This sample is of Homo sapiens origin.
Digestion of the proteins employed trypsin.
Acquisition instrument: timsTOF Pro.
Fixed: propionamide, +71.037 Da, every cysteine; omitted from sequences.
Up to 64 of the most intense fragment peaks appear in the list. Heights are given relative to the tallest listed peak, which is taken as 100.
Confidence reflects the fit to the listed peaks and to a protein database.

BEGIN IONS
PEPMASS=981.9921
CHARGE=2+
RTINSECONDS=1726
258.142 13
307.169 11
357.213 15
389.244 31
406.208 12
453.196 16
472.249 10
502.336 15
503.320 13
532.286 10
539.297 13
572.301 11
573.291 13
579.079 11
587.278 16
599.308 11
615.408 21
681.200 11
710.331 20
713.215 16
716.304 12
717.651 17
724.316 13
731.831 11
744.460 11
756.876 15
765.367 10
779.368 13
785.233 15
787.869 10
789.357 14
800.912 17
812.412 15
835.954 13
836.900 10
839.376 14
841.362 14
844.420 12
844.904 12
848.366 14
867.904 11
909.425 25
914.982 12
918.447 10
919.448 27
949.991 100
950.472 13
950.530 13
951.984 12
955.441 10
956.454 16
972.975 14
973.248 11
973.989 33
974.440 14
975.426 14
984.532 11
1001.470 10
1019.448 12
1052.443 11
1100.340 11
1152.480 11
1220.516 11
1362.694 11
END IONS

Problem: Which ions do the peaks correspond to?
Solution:
389.244,y3
615.408,y5
1362.694,y11
357.213,b3
472.249,b4
716.304,b6
1220.516,b10
787.869,b13++
844.420,b14++
258.142,y2-H2O
909.425,y15-NH3++
779.368,b13-NH3++
949.991,precursor-CH4SO++
972.975,precursor-H2O++

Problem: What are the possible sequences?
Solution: KVEN[Deamidated]EDM[Oxidation]NKDQILLEK (0.95)

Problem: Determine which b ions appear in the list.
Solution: b3, b4, b6, b10, b13 and b14.

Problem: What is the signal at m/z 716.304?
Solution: The ion b6 gives the peak at m/z 716.304; it corresponds to the first 6 residues (KVENED), charge 1+.

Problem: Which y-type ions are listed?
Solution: y3, y5 and y11.